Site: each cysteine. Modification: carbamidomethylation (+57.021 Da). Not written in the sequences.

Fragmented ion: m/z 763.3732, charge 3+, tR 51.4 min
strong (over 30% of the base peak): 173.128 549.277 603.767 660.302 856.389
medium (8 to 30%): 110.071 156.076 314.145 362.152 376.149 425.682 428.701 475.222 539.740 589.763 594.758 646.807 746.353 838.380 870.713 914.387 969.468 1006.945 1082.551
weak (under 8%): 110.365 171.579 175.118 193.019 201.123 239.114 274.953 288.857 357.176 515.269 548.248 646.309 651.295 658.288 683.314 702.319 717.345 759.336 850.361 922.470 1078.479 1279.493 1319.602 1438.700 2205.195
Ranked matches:
  HTTCNHVVEQLLPTSAWGTH (probable, 90%)
PTMs: only the fixed ones | Elemental formula: C99H150N30O31S | Monoisotopic mass: 2287.0804 Da | Precursor mass error: +7.6 ppm | Intensity explained: 66% | Bonds covered: 12 of 19 | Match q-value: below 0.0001 | Species: Homo sapiens | Precursor neutral mass: 2287.098 Da | Order taken from the database: H1-T2, T3-H6, S15-W17, G18-T19
Peak assignments: y1 at 156.076 | y3 at 314.145 | y6 at 658.288 | y7 at 759.336 | y8 at 856.389 | y8++ at 428.701 | y9 at 969.468 | y10 at 1082.551 | y13 at 1438.700 | b2 at 239.114 | b6++ at 376.149 | b7 at 850.361 | b7++ at 425.682 | b8++ at 475.222 | b9 at 1078.479 | b9++ at 539.740 | b10++ at 603.767 | b11 at 1319.602 | b11++ at 660.302 | y8-H2O at 838.380 | b10-H2O++ at 594.758 | b11-H2O++ at 651.295 | int VEQ at 357.176 | imm. H at 110.071

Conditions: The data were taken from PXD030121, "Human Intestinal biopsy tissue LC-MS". Organism of origin: Homo sapiens. Recorded for this sample: material: colon biopsy tissue; clinical group: severe ulcerative colitis; treatment: none (no infliximab history). Digestion protease: trypsin. The peptide ions were fragmented by HCD; the mass spectrometer was Orbitrap Exploris 480.